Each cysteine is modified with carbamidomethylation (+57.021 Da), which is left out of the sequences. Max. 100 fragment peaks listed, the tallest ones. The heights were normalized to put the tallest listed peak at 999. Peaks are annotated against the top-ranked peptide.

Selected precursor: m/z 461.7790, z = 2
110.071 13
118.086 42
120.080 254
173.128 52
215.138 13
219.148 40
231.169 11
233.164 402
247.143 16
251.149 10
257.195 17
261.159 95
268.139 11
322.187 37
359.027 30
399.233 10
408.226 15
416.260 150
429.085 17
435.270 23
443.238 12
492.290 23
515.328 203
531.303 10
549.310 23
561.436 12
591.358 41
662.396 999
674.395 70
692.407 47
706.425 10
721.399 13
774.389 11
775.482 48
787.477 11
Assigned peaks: 416.260 [y4], 515.328 [y5 +V], 662.396 [y6 +F], 775.482 [y7 +I], 261.159 [b2 +FI], 408.226 [b3 +F], 399.233 [y4-NH3], 233.164 [a2], 219.148 [int. FV-CO], 247.143 [int. FV], 120.080 [immonium F]
Candidates:
#1 FIFVGRAL 98%
Mods: none
Elemental formula: C46H71N11O9
Precursor error: -0.2 ppm
Protein: Sodium-dependent glucose transporter 1 (MFSD4B, Q5TF39)
Protein positions: 36-43
Measured neutral mass: 921.543 Da
Residues the ladder does not order: G5-L8

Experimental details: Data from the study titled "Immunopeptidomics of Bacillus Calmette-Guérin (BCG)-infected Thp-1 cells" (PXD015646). The study looks for mycobacterial peptides presented by HLA molecules on THP-1 macrophages infected with BCG, to find new tuberculosis vaccine antigens. HLA class I (W6/32) peptides were eluted from infected cells under several conditions (live or heat-killed BCG, with or without IFN-gamma plus anti-IL10, harvested at 1 or 7 days). Each sample was split into two HPLC fraction pools. Sample conditions: organism: Homo sapiens infected with Mycobacterium bovis BCG; strain: THP-1; material: macrophage-like cells (PMA-differentiated); treatment: infection with BCG-GFP; extract: HLA class I-bound peptides (W6/32 immunoprecipitation); fraction: pooled odd HPLC fractions. Protease digestion: not performed. Tandem mass spectra were obtained on Orbitrap Fusion Lumos.